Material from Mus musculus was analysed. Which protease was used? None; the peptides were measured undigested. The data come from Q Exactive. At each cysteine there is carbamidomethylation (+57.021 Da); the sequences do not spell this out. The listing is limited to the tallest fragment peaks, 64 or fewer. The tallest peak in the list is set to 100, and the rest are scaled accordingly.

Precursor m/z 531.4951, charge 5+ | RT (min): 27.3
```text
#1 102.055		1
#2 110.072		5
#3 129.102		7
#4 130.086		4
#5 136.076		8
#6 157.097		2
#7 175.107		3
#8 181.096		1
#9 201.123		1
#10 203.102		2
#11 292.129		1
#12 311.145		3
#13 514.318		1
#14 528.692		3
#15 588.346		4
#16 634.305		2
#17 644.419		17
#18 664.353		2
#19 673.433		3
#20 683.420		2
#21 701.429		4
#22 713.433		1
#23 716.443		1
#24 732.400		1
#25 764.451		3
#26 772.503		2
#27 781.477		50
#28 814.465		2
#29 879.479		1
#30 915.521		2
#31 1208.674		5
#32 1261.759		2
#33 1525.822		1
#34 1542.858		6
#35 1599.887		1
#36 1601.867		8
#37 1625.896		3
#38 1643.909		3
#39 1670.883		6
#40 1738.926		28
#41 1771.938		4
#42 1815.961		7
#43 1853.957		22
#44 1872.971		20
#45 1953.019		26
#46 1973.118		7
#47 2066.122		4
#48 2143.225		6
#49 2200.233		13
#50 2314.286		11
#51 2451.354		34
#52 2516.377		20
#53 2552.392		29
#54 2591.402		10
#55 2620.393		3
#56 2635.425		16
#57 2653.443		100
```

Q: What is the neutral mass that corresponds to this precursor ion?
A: With 1.00728 as the proton mass, (m/z − 1.00728) × 5 = 2652.439 Da.

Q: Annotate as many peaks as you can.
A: y6 781.477 | y15 1738.926 | y16 +D 1853.957 | y17 +V 1953.019 | y18 +I 2066.122 | y21 +TRK 2451.354 | y22 +T 2552.392 | b2 +TT 203.102 | b5 +TRK 588.346 | b6 +I 701.429 | b8 +VD 915.521 | b14 1542.858 | b15 +T 1643.909 | b16^2+ +N 879.479 | b17 +D 1872.971 | y6-NH3 764.451 | b6-H2O 683.420 | b15-H2O 1625.896 | a2 175.107 | a6 673.433 | p 2653.443 | immonium E 102.055 | immonium H 110.072

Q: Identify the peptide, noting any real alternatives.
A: TTTRKIVDGRVVSETNDTRVLRH
ID confidence: high, 99%
Other possibilities: n/a

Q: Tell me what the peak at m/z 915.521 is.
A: m/z 915.521, ion b8, the first 8 residues (TTTRKIVD), charge 1+.

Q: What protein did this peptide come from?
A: Keratin, type I cytoskeletal 18 (Krt18, P05784), residues 401 to 423.

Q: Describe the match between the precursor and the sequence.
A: A theoretical m/z of 531.4957 puts the error at -1.1 ppm.